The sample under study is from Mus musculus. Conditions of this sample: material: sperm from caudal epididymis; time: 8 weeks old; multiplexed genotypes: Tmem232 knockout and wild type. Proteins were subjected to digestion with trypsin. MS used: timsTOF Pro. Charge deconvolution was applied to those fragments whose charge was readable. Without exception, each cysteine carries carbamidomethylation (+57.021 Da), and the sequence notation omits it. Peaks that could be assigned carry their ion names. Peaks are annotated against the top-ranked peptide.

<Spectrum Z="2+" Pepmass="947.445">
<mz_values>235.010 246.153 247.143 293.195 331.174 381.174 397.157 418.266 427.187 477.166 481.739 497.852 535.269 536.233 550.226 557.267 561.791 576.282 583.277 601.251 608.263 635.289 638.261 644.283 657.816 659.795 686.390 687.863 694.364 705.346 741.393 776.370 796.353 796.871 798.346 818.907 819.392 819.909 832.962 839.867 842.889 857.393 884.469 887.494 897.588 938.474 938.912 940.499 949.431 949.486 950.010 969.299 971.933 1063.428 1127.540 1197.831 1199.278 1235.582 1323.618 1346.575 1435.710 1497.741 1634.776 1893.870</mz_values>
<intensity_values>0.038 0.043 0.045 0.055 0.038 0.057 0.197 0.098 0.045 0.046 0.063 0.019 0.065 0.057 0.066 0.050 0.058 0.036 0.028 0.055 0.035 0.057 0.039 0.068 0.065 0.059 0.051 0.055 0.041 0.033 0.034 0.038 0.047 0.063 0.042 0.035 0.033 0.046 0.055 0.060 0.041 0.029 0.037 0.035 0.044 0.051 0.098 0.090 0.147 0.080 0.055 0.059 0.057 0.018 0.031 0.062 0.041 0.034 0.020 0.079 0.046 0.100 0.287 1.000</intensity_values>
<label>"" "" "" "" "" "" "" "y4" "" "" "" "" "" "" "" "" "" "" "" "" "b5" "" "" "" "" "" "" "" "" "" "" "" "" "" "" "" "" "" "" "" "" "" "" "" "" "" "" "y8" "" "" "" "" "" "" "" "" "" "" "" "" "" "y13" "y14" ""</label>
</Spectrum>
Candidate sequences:
* VCHPNTNMPFFMISAK (prob. 90%)
Modifications: only the fixed ones
Molecular formula: C84H128N22O22S3
Share of listed intensity explained: 13%
Bond coverage: 5 of 15
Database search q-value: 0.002
Order not fixed by the main ion series: V1-C2, P4-N5, T6-M8, P9-M12, I13-K16